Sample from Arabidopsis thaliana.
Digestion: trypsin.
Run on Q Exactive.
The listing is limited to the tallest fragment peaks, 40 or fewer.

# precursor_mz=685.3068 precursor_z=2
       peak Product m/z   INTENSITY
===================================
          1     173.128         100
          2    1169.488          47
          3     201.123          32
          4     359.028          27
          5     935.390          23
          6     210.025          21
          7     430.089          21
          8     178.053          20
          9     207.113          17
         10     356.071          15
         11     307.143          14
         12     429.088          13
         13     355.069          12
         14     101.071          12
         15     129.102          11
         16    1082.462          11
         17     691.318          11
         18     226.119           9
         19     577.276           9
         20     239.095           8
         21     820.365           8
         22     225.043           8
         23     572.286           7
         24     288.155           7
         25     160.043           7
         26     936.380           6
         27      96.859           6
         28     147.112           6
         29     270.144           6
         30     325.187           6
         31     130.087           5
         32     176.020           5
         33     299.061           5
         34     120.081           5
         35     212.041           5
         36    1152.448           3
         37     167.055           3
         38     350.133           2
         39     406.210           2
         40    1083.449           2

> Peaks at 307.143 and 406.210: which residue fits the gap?
A gap of 99.067 fits valine (V), residue mass 99.068.

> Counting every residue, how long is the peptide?
Residues: 12.

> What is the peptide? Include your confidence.
1. TVSFDENGNVC(cam)K 0.99

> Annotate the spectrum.
147.11  y1
307.14  y2
406.21  y3
577.28  y5
691.32  y6
820.37  y7
935.39  y8
1082.46  y9
1169.49  y10
201.12  b2
288.16  b3
129.10  y1-H2O
130.09  y1-NH3
270.14  b3-H2O
173.13  a2
350.13  int SFD
120.08  immonium F

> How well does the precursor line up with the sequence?
The m/z should be 685.3063 in theory, so the error is +0.8 ppm.